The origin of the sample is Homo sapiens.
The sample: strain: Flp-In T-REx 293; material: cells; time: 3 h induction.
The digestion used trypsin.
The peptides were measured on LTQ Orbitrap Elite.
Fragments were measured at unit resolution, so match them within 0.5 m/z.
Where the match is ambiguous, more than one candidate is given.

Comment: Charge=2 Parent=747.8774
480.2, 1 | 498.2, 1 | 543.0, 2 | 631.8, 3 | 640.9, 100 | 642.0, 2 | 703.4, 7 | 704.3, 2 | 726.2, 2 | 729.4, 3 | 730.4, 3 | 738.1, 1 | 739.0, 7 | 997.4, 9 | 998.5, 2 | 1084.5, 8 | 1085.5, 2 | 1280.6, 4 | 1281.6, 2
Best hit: LTPVSPESSSTEEK[Label:2H(4)], probability 60%
Observed mass: 1493.740 Da
Ions assigned:
- y12^2, 640.9
- y9, 997.4
- y10, 1084.5
- precursor-H2O^2, 739.0
- y12, 1280.6
- y12-H2O^2, 631.8
- y10 isotope, 1085.5
- y9 isotope, 998.5
- y12 isotope, 1281.6
- b5, 498.2
- b5-H2O, 480.2